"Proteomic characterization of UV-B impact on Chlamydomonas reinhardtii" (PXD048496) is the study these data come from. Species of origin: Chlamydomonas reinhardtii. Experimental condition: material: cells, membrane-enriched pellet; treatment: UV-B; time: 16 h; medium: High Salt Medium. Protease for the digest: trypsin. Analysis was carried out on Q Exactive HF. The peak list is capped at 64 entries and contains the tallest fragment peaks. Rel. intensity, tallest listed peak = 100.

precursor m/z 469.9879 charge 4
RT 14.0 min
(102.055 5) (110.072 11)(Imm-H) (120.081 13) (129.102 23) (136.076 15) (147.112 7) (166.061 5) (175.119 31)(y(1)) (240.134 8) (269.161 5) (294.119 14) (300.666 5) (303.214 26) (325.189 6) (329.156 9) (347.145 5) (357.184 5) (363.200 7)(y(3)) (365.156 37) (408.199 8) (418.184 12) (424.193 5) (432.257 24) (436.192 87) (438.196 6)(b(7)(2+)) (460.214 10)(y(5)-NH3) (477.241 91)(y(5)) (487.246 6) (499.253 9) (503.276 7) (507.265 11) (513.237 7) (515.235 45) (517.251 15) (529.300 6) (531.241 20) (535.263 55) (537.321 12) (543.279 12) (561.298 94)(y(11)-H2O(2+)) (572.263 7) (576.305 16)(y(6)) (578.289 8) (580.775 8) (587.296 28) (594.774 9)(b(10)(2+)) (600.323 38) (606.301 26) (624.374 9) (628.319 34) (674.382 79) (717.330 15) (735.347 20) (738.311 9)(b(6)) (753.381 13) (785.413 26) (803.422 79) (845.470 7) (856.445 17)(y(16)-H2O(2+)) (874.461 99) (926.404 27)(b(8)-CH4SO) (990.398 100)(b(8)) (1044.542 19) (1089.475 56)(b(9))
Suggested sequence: M(ox)DKM(ox)TVHDVVLVGGSTR - 99%
Modifications: oxidation on M1 and oxidation on M4; Elemental formula: C77H133N23O27S2; Backbone bonds with an ion: 9 of 16; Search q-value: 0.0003; Order not fixed by the main ion series: M1-V6, S15-T16